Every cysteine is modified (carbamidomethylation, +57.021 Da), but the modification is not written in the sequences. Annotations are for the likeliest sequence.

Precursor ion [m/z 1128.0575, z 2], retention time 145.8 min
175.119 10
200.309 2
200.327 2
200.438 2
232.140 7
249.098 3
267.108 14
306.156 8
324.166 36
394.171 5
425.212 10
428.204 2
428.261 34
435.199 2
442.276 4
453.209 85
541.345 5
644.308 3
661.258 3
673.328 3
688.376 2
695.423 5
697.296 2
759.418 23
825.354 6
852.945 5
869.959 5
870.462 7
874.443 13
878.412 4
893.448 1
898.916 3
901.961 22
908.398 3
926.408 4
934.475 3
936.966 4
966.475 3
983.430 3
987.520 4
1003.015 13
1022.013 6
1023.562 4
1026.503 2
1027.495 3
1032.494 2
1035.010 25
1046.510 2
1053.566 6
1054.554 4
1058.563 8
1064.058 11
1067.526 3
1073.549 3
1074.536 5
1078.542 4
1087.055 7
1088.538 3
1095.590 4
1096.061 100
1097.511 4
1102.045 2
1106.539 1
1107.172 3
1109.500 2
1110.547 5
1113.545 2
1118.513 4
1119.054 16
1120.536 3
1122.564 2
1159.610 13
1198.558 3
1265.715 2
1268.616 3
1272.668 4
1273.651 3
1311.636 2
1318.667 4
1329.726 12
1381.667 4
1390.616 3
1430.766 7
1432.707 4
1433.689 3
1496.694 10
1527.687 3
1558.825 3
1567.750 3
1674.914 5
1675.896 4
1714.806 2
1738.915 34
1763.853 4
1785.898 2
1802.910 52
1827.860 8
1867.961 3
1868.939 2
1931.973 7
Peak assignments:
  175.119 y1
  232.140 y2
  249.098 int(HE-18)
  267.108 int(HE)
  306.156 b3-18
  324.166 b3
  425.212 a4
  428.261 y4
  435.199 b4-18
  453.209 b4
  541.345 y5
  644.308 int(PM[+15.9949]QTGI)
  688.376 y6
  695.423 y7-64
  697.296 b6
  759.418 y7
  825.354 b7
  869.959 y17-64^2
  870.462 y17-64^2 13C
  874.443 y8
  893.448 y17-17^2
  901.961 y17^2
  908.398 b8-18
  926.408 b8
  966.475 y18^2
  983.430 b9
  987.520 y9
  1003.015 y19-64^2
  1026.503 y19-17^2
  1032.494 b20-17^2
  1035.010 y19^2
  1058.563 y10
  1096.061 parent-64^2
  1119.054 parent-18^2
  1159.610 y11
  1265.715 y13-64
  1329.726 y13
  1381.667 b13
  1430.766 y14
  1432.707 b14-64
  1496.694 b14
  1558.825 y15
  1567.750 b15
  1738.915 y17-64
  1763.853 b17-64
  1785.898 y17-17
  1802.910 y17
  1827.860 b17
  1867.961 y18-64
  1931.973 y18
Putative peptide: SVHEPM[+15.9949]QTGITAIDAM[+15.9949]IPVGR
Confidence: very high
Lower-ranked matches: nothing close
Mass error: -3.6 ppm
Explained intensity: 79%
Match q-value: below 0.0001
Precursor neutral mass: 2254.100 Da

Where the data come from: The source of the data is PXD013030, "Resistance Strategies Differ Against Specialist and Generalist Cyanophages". Recorded for this sample: organism: Synechococcus; treatment: cyanophage infection. Cleavage enzyme: trypsin. Tandem mass spectra were obtained on Q Exactive by means of HCD fragmentation.